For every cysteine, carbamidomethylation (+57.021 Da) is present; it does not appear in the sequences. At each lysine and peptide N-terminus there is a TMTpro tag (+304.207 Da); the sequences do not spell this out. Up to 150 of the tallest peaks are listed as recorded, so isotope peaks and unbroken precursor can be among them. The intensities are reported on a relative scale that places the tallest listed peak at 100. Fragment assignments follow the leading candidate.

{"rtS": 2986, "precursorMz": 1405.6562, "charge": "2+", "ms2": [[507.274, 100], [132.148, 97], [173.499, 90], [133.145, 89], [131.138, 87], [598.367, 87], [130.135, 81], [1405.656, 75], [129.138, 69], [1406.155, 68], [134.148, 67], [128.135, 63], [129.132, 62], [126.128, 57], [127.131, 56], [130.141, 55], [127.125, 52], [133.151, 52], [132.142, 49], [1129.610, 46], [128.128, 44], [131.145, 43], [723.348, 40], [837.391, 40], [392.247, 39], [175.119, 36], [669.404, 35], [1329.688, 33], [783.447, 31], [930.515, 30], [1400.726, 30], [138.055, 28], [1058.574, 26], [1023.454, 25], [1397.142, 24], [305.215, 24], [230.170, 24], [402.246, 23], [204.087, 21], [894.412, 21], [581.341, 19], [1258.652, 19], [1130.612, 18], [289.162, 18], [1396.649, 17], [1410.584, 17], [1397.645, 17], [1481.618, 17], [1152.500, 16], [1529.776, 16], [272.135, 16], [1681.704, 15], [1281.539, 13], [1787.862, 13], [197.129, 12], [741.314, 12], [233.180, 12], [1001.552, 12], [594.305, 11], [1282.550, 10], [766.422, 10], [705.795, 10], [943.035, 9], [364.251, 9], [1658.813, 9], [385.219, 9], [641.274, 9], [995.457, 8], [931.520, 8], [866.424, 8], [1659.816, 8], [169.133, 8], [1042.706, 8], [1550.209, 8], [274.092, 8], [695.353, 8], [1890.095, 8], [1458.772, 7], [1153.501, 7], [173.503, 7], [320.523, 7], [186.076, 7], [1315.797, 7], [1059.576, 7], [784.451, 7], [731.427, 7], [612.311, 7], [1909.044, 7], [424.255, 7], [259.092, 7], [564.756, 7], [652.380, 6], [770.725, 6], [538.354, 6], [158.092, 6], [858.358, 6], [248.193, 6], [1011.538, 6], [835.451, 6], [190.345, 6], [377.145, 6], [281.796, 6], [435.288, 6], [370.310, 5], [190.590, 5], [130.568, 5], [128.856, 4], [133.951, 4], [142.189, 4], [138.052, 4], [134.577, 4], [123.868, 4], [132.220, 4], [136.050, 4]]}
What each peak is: 507.274 [b2]; 132.148 [reporter ion]; 133.145 [reporter ion]; 131.138 [reporter ion]; 598.367 [y5]; 130.135 [reporter ion]; 1405.656 [precursor(2+)]; 129.138 [reporter ion]; 1406.155 [precursor(2+) iso1]; 134.148 [reporter ion]; 128.135 [reporter ion]; 129.132 [reporter ion]; 126.128 [reporter ion]; 127.131 [reporter ion]; 130.141 [reporter ion]; 127.125 [reporter ion]; 133.151 [reporter ion]; 132.142 [reporter ion]; 1129.610 [y11]; 128.128 [reporter ion]; 131.145 [reporter ion]; 723.348 [b4]; 837.391 [b5]; 392.247 [b1]; 175.119 [y1]; 669.404 [y6]; 1329.688 [y13]; 783.447 [y7]; 930.515 [y8]; 1400.726 [y14]; 1058.574 [y10]; 1023.454 [b7]; 1397.142 [precursor-H2O(2+) iso1]; 305.215 [cleaved tag]; 402.246 [y3]; 894.412 [b6]; 581.341 [y5-NH3]; 1258.652 [y12]; 1130.612 [y11 iso1]; 289.162 [y2]; 1396.649 [precursor-H2O(2+)]; 1410.584 [b10]; 1397.645 [precursor-H2O(2+) iso2]; 1481.618 [b11]; 1152.500 [b8]; 1529.776 [y15]; 272.135 [y2-NH3]; 1681.704 [b13]; 1281.539 [b9]; 1787.862 [y17]; 197.129 [internal PV]; 1001.552 [y9]; 594.305 [b3]; 1282.550 [b9 iso1]; 766.422 [y7-NH3]; 364.251 [a1]; 1658.813 [y16]; 385.219 [y3-NH3]; 995.457 [a7]; 931.520 [y8 iso1]; 1659.816 [y16 iso1]; 169.133 [internal PV-CO]; 695.353 [a4]; 1153.501 [b8 iso1]; 1059.576 [y10 iso1]; 784.451 [y7 iso1]; 424.255 [internal PVIN]; 259.092 [internal EE]; 652.380 [y6-NH3]; 158.092 [y1-NH3]
Potential peptides:
#1 SDSENGEEEEAAEAGAFNAPVINR: near certain
Modifications: only the fixed ones; Calculated mass: 2809.2963 Da; Error: +0.5 ppm; Matched intensity: 84%; Bond coverage: 22 of 23; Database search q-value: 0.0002; Source protein: cAMP-dependent protein kinase type II-beta regulatory subunit (Prkar2b, P12369); Protein positions: 83-106; Species: Rattus norvegicus; Measured neutral mass: 2809.298 Da; Order not shown by the fragments: P20-V21

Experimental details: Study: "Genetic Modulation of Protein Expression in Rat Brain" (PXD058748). Biological source: Rattus norvegicus. Sample details: material: whole brain. Proteins were proteolysed with trypsin. Peptides were fragmented with HCD and the spectra were recorded on Orbitrap Fusion.